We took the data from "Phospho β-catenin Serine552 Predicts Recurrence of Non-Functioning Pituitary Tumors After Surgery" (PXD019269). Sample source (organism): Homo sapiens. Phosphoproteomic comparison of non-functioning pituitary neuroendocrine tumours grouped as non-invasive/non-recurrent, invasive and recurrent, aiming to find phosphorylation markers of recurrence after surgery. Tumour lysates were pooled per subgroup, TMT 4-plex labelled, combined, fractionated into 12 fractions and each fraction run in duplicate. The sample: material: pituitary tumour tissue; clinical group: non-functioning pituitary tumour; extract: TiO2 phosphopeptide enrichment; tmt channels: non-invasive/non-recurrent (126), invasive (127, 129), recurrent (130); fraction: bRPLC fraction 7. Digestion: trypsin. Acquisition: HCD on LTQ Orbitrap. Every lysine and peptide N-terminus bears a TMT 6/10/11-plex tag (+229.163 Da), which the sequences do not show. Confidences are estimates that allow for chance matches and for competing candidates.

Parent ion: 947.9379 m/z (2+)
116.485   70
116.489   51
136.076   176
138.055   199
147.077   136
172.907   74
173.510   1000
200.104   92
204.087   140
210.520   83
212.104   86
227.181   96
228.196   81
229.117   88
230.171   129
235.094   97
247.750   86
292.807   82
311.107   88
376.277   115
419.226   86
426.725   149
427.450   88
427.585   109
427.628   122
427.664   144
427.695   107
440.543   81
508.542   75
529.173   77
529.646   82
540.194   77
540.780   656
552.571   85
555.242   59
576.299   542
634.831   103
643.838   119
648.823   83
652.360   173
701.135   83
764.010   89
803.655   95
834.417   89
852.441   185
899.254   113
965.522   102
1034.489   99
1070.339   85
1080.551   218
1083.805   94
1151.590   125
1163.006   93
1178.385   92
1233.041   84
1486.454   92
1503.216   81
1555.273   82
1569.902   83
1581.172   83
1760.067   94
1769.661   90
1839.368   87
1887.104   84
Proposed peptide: GHLDAELDAYM(ox)AQTD
Estimated probability: 80%
Could also be: anything else (confidence 20%)
Interpreted peaks:
mz,ion
136.08,Imm-Y
230.17,whole tag
235.09,y2
540.78,b8^2+
576.30,b9^2+
648.82,b10-H2O^2+
652.36,b4
852.44,b6
965.52,b7
1080.55,b8
1151.59,b9